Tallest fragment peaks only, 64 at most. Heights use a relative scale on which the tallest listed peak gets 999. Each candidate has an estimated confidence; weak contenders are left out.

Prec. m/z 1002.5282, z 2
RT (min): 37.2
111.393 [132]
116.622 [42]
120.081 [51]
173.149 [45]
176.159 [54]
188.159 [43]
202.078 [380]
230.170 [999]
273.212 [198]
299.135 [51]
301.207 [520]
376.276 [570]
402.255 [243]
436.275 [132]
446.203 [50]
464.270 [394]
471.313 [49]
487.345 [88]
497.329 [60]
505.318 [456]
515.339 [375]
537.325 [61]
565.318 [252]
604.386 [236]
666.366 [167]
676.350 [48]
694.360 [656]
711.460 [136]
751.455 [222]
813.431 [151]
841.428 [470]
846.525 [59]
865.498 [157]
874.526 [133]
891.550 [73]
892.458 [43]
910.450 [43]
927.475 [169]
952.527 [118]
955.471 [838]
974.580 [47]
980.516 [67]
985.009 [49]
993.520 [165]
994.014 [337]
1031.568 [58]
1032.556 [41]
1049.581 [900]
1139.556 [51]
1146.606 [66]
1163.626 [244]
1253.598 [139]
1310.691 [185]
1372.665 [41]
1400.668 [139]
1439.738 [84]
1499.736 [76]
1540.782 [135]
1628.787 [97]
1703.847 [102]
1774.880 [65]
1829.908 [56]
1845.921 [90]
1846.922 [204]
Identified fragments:
230.17  whole tag
1049.58  y_7
955.47  b_6
694.36  b_4
376.28  y_1
301.21  b_1
841.43  b_5
505.32  y_2
464.27  b_2
994.01  precursor-NH3++
565.32  b_3
1163.63  y_8
604.39  y_3
751.46  y_4
273.21  a_1
1310.69  y_9
927.48  a_6
666.37  a_4
993.52  precursor-H2O++
865.50  y_5
813.43  a_5
1253.60  b_9
1400.67  b_10
1540.78  y_11
436.28  a_2
952.53  y_6
1703.85  y_12
1628.79  b_12
1439.74  y_10
1499.74  b_11
1146.61  y_8-NH3
537.33  a_3
1031.57  y_7-H2O
120.08  imm(F)
1139.56  b_8
299.14  int. NPS
446.20  int. FNPS
676.35  b_4-H2O
1372.67  a_10
1032.56  y_7-NH3
Best match: (tmt)-AYTEFNPSNFVEK(tmt) (prob. 99%)
Modified residues: a TMT 6/10/11-plex tag on the N-terminus and a TMT 6/10/11-plex tag on K13 | Elemental formula: C87[13C]8H140N18[15N]2O27 | Monoisotopic mass: 2003.0406 Da | Mass error: +0.6 ppm | Intensity explained: 79% | Cleavages seen: 12 of 12 | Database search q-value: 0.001 | Precursor neutral mass: 2003.042 Da | Order taken from the database: none

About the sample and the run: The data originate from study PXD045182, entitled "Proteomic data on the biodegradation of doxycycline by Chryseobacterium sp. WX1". The biological material was derived from Chryseobacterium sp. P567. Proteolysis: trypsin. Spectra were recorded on Orbitrap Exploris 480 using HCD fragmentation.